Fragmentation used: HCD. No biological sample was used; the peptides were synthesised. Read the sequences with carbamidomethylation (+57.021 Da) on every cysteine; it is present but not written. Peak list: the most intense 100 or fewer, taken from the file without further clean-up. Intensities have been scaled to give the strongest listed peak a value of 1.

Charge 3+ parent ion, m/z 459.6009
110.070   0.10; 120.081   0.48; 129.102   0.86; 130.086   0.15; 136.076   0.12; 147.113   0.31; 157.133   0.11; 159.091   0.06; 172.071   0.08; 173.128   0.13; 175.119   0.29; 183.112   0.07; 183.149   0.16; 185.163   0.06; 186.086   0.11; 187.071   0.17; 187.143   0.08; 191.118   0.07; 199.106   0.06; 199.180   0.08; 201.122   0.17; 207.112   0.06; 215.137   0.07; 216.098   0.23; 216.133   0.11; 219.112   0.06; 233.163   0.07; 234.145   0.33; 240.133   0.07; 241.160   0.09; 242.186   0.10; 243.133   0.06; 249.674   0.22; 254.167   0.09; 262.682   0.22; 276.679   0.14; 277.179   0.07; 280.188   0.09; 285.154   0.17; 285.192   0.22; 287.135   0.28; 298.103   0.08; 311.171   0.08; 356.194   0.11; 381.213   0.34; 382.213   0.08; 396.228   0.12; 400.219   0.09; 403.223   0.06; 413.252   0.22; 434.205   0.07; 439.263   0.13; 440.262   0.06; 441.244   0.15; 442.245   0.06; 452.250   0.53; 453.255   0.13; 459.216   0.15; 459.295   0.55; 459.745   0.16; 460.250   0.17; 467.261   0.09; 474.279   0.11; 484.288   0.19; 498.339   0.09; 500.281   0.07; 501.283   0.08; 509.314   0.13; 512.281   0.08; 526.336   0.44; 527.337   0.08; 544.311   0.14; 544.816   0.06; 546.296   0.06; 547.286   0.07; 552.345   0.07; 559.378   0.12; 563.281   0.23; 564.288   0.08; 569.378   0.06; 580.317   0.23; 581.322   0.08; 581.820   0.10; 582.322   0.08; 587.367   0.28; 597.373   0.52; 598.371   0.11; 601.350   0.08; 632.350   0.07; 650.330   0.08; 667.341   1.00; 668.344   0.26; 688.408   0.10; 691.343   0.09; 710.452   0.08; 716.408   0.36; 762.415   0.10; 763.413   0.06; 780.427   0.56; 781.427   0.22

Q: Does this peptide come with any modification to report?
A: No modification to report.

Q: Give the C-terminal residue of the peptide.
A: That is lysine (K).

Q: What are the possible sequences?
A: LKGNLALSQAFSK
Conf.: secure
Could also be: none close

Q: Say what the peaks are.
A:
120.081,imm. F
129.102,y1-H2O
130.086,y1-NH3
147.113,y1
172.071,internal GN
173.128,internal LS-CO
183.112,internal LS-H2O
191.118,internal AF-CO
201.122,internal LS
216.098,internal SQ
216.133,y2-H2O
219.112,internal AF
234.145,y2
242.186,b2
285.154,internal GNL
287.135,internal SQA
356.194,internal GNLA
381.213,y3
382.213,y3 M+1
396.228,b4-NH3
400.219,internal ALSQ
413.252,b4
434.205,internal SQAF
452.250,y4
453.255,y4 M+1
498.339,a5
509.314,b5-NH3
526.336,b5
527.337,b5 M+1
563.281,y5-NH3
564.288,y5-NH3 M+1
569.378,a6
597.373,b6
598.371,b6 M+1
632.350,y12++
667.341,y6
668.344,y6 M+1
710.452,b7
762.415,y7-H2O
763.413,y7-H2O M+1
780.427,y7
781.427,y7 M+1

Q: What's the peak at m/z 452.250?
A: Identity of m/z 452.250: y4 - the last 4 residues (AFSK), charge 1+.

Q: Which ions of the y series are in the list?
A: y1, y2, y3, y4, y6, y7 and y12.

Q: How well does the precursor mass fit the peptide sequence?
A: The expected m/z is 459.6014, making the error -1.1 ppm.

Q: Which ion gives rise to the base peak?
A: m/z 667.341 is assigned as y6, that is, the last 6 residues (SQAFSK), charge 1+.